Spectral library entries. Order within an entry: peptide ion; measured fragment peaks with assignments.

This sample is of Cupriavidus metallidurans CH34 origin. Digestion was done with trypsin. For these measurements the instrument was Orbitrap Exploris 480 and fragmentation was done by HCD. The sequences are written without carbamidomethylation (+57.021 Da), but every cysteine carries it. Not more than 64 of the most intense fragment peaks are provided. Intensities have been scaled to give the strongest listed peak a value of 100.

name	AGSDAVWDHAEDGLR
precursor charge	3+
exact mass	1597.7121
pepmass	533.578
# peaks
157.097 : 8%
158.092 : 2% y1-NH3
159.092 : 7% immonium W
171.112 : 2%
171.149 : 4%
175.119 : 14% y1
185.092 : 2%
187.070 : 2%
199.144 : 3%
201.123 : 4%
203.066 : 3%
211.143 : 6%
223.108 : 3%
229.118 : 8%
233.094 : 3%
237.124 : 2%
242.077 : 2% internal GSD-H2O
249.159 : 12%
255.144 : 3%
256.093 : 2% internal SDA-H2O
256.165 : 19%
260.087 : 3% internal GSD
272.171 : 100%
274.103 : 5% internal SDA
277.155 : 7%
286.143 : 2% y5-H2O^2+
313.112 : 2% b4-H2O
327.238 : 3%
328.187 : 5%
331.125 : 3% b4
345.224 : 9% y3
355.236 : 2%
385.209 : 7%
399.198 : 8% y7^2+
432.256 : 5%
456.282 : 3%
456.713 : 3% y8^2+
476.273 : 2%
484.262 : 10%
541.238 : 5% y9-NH3^2+
549.753 : 8% y9^2+
565.313 : 3%
583.320 : 9%
589.293 : 5% y5
599.285 : 4% y10^2+
604.303 : 5%
634.807 : 3% y11^2+
636.343 : 3%
640.353 : 2%
660.331 : 9% y6
675.345 : 8%
692.321 : 2% y12^2+
707.383 : 5%
712.363 : 16%
788.426 : 9%
797.389 : 9% y7
806.451 : 2%
811.431 : 14%
817.466 : 2%
904.499 : 3%
912.418 : 8% y8
952.480 : 2%
967.520 : 6%
1098.498 : 8% y9
Est. probability: 0.99

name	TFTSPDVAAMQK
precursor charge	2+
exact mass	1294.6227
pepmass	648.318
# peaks
136.075 : 24%
147.113 : 9% y1
153.508 : 2%
161.093 : 4% internal TS-CO
171.076 : 8% internal TS-H2O
171.113 : 3% internal VA
175.118 : 7%
177.102 : 3%
181.098 : 13%
181.116 : 2%
189.087 : 3% internal TS
199.180 : 9%
213.087 : 7% internal PD
215.138 : 2%
221.128 : 100% a2
226.119 : 2%
227.175 : 6%
237.123 : 3%
240.133 : 3%
244.165 : 5%
249.123 : 34% b2
257.161 : 2% y2-H2O
258.145 : 4% y2-NH3
260.106 : 5% internal MQ
261.155 : 5%
262.140 : 4%
275.128 : 4%
275.170 : 4% y2
292.128 : 6%
298.142 : 2%
312.154 : 5% internal PDV
318.142 : 2%
332.159 : 6% b3-H2O
333.173 : 4%
350.171 : 3% b3
383.189 : 6% internal PDVA
399.185 : 3% internal SPDV
401.178 : 2%
406.209 : 11% y3
419.189 : 5% b4-H2O
430.222 : 11% y8^2+
454.225 : 5%
471.291 : 13%
477.249 : 15% y4
484.229 : 3%
486.220 : 3%
523.243 : 2%
548.290 : 12% y5
580.261 : 3%
585.274 : 4% internal PDVAAM
606.301 : 3%
630.313 : 5%
631.302 : 2%
762.382 : 7% y7
806.417 : 4%
859.433 : 33% y8
903.470 : 14%
940.506 : 4%
946.464 : 11% y9
967.463 : 3%
1004.511 : 3%
1047.517 : 15% y10
1068.545 : 3%
Est. probability: 0.99

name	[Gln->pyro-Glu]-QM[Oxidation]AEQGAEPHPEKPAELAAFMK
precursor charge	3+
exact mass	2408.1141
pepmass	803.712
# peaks
166.061 : 12%
167.081 : 28%
173.092 : 12%
185.128 : 7%
195.076 : 45% b2-CH4SO
201.087 : 59%
203.121 : 16%
207.124 : 19%
227.102 : 9%
231.116 : 30%
235.119 : 42%
238.118 : 7%
240.098 : 8% internal GAE-H2O
258.109 : 8% internal GAE
259.074 : 100% b2
260.197 : 40%
261.093 : 8%
266.113 : 10% b3-CH4SO
278.153 : 19% y2
314.171 : 18% internal AEL
329.145 : 8% internal AEQ
330.111 : 77% b3
332.127 : 27%
355.200 : 10% internal PEK
360.160 : 30%
373.281 : 31%
403.199 : 6%
413.240 : 22%
417.218 : 7%
425.222 : 16% y3
427.258 : 8%
431.197 : 83%
444.317 : 35%
445.210 : 35%
459.154 : 18% b4
464.225 : 6%
492.218 : 11%
496.258 : 13% y4
499.258 : 15%
516.284 : 35%
526.340 : 9%
544.279 : 76%
553.304 : 7% y10^2+
558.295 : 17%
567.292 : 7% y5
573.361 : 21%
603.251 : 9%
612.343 : 7%
629.372 : 9%
644.233 : 12% b6
657.363 : 22%
666.354 : 12% y12^2+
680.382 : 8% y6
700.358 : 7%
704.407 : 7%
783.409 : 18% y14^2+
907.484 : 7%
911.963 : 33% y17^2+
967.478 : 23% y18-NH3^2+
975.998 : 8% y18^2+
977.512 : 30% y9
1054.550 : 7%
1105.610 : 7% y10
1331.702 : 52% y12
Est. probability: 0.99